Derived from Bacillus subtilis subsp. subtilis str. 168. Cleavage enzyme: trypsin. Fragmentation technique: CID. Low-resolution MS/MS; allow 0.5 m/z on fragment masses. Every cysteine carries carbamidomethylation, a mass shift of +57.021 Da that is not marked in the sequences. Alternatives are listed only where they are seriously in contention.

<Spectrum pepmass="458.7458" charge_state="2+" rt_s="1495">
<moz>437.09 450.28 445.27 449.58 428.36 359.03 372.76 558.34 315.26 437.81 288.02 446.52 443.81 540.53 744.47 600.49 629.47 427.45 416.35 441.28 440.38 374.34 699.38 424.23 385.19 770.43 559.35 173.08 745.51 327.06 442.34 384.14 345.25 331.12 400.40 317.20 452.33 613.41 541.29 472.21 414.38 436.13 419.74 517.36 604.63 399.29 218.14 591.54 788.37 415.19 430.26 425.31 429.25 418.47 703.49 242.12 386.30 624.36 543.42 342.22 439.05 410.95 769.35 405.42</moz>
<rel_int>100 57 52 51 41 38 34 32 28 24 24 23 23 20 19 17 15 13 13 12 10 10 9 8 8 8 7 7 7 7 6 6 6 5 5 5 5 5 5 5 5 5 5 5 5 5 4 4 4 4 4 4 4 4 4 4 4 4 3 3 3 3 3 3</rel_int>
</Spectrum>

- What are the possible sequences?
  1. (+43.01)-EDAIARAK	0.90

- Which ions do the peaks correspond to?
  173.08 (b_1); 218.14 (y_2); 288.02 (b_2); 315.26 (y_6^2); 331.12 (a_3); 359.03 (b_3); 372.76 (y_7^2); 374.34 (y_3); 445.27 (y_4); 449.58 (parent-H2O^2); 472.21 (b_4); 558.34 (y_5); 559.35 (y_5 M+1); 629.47 (y_6); 699.38 (b_6); 744.47 (y_7); 745.51 (y_7 M+1); 770.43 (b_7)

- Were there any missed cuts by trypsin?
  1 left uncut: after R6.